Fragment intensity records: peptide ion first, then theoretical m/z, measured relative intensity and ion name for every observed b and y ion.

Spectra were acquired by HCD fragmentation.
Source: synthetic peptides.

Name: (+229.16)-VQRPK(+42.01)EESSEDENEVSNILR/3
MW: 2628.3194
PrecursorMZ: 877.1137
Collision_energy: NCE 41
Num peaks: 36
175.119 100 y1
288.203 20 y2
307.203 8 b3^2
329.239 34 b1
401.287 13 y3
440.782 6 b5^2
457.297 26 b2
505.303 15 b6^2
515.330 11 y4
569.825 22 b7^2
602.362 32 y5
656.857 13 b9^2
701.430 34 y6
710.451 40 b4
721.378 24 b10^2
778.891 74 b11^2
830.473 12 y7
843.413 28 b12^2
880.557 2 b5
900.434 30 b13^2
944.516 18 y8
964.955 18 b14^2
1009.599 3 b6
1014.490 3 b15^2
1058.006 2 b16^2
1073.559 23 y9
1138.642 2 b7
1171.569 2 b18^2
1188.585 10 y10
1225.674 2 b8
1228.111 5 b19^2
1317.628 3 y11
1404.660 5 y12
1441.748 2 b10
1491.692 6 y13
1556.775 4 b11

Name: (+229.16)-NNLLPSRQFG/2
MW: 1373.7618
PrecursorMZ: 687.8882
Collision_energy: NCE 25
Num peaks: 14
223.108 4 y2
344.213 14 b1
351.166 5 y3
458.256 12 b2
507.267 3 y4
512.809 52 b7^2
571.340 27 b3
576.838 21 b8^2
650.372 38 b9^2
684.424 100 b4
691.352 64 y6
804.436 19 y7
917.520 8 y8
1031.563 8 y9

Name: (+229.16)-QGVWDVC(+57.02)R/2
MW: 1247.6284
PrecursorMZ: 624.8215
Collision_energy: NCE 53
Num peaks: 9
175.119 100 y1
335.150 18 y2
358.229 64 b1
415.250 95 b2
434.218 37 y3
514.319 34 b3
549.245 4 y4
700.398 4 b4
815.425 10 b5

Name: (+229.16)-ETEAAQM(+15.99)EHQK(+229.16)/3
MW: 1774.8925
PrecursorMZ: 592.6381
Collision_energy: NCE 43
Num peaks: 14
321.200 36 y3^2
359.213 19 b1
376.276 78 y1
385.722 2 y4^2
459.239 2 y5^2
460.260 13 b2
504.334 100 y2
589.303 67 b3
641.393 35 y3
660.340 94 b4
731.377 65 b5
770.436 12 y4
859.436 33 b6
1006.471 1 b7

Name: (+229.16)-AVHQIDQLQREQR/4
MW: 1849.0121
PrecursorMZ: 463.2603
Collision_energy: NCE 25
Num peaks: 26
175.119 4 y1
269.171 38 b3^2
294.664 2 y4^2
301.207 6 b1
303.178 19 y2
333.200 67 b4^2
358.694 4 y5^2
389.742 9 b5^2
400.276 50 b2
415.236 6 y6^2
432.220 2 y3
438.569 8 y10^3
447.256 18 b6^2
473.607 1 b10^3
479.265 40 y7^2
484.255 10 y11^3
511.285 11 b7^2
516.621 16 b11^3
536.778 66 y8^2
537.335 42 b3
559.307 3 b12^3
567.827 1 b8^2
593.320 100 y9^2
657.350 84 y10^2
665.393 2 b4
725.879 1 y11^2

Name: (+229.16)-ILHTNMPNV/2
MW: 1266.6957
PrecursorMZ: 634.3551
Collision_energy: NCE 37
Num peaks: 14
232.129 22 y2
329.182 59 y3
343.254 22 b1
347.726 24 b4^2
404.748 100 b5^2
456.338 42 b2
460.222 5 y4
470.268 20 b6^2
518.794 3 b7^2
575.816 2 b8^2
593.397 26 b3
694.445 11 b4
808.488 34 b5
939.528 11 b6

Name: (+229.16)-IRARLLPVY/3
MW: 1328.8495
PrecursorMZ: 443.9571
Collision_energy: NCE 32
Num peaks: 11
182.081 100 y1
250.181 7 b2^2
343.254 13 b1
363.750 30 b4^2
378.202 10 y3
420.292 20 b5^2
476.835 53 b6^2
525.361 70 b7^2
574.895 80 b8^2
831.509 7 y7
1049.714 3 b7

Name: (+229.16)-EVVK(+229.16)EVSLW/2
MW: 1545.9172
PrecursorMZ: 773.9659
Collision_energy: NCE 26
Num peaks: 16
205.097 3 y1
318.181 2 y2
359.213 9 b1
457.807 6 b4^2
458.281 6 b2
522.329 17 b5^2
557.350 6 b3
571.863 39 b6^2
615.379 50 b7^2
671.921 100 b8^2
914.608 1 b4
990.582 4 y6
1043.650 1 b5
1089.651 4 y7
1142.719 2 b6
1188.719 6 y8

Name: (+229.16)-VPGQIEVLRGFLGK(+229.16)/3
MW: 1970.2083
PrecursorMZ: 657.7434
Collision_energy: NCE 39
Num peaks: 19
329.239 88 b1
376.276 5 y1
433.297 15 y2
453.790 2 y6^2
483.313 2 b3
510.332 1 y7^2
546.381 7 y3
559.866 15 y8^2
611.371 15 b4
624.387 2 y9^2
680.929 3 y10^2
693.450 3 y4
724.456 3 b5
744.959 2 y11^2
750.471 12 y5
773.469 4 y12^2
821.996 100 y13^2
853.498 6 b6
952.567 2 b7